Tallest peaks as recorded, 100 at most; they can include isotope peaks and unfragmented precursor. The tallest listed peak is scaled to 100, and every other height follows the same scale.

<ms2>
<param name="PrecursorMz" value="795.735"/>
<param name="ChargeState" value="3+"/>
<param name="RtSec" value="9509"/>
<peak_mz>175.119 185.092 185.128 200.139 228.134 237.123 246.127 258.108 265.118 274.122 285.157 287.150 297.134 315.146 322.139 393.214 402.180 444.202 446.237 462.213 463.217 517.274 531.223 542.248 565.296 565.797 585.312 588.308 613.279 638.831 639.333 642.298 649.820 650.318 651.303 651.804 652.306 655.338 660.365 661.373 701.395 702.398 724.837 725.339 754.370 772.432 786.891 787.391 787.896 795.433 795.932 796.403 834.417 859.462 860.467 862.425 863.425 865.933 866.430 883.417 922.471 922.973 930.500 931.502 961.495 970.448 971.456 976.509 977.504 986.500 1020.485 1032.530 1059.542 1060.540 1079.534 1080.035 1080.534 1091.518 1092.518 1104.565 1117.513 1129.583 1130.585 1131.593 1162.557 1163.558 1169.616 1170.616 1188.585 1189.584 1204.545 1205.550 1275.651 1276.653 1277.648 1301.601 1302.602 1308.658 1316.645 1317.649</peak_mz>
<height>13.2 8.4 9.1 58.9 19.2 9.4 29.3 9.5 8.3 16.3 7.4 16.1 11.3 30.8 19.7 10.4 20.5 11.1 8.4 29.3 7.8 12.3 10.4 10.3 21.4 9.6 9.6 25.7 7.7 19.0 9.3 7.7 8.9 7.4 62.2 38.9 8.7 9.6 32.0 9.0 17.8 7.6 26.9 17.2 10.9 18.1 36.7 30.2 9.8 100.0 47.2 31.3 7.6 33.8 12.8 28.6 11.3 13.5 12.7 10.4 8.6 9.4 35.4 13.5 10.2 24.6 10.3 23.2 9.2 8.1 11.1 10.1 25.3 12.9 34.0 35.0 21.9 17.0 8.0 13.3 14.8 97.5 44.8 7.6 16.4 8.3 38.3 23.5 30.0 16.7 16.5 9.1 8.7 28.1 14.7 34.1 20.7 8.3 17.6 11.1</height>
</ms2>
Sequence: (+57.02)-AVGEQLAQAGQLAADASDEDKIK
Estimated probability: 0.55
Measured neutral mass: 2384.183 Da
Fragment ions: 834.417 = y7 | 1020.485 = y9 | 1091.518 = y10 | 1162.557 = y11 | 1275.651 = y12 | 865.933 = y17++ | 922.471 = y18++ | 986.500 = y19++ | 1079.534 = y21++ | 228.134 = b2 | 285.157 = b3 | 542.248 = b5 | 655.338 = b6 | 1276.653 = b13-H2O | 200.139 = a2 | 258.108 = int. AAD | 866.430 = y17++ M+1 | 922.973 = y18++ M+1 | 1080.035 = y21++ M+1 | 1080.534 = y21++ M+2 | 1092.518 = y10 M+1 | 1163.558 = y11 M+1 | 1277.648 = b13-H2O M+1

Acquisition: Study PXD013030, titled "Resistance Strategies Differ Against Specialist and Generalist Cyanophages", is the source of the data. Sample conditions: organism: Synechococcus; treatment: cyanophage infection. The peptides result from digestion with trypsin. The peptide ions were fragmented by HCD; the mass spectrometer was Q Exactive.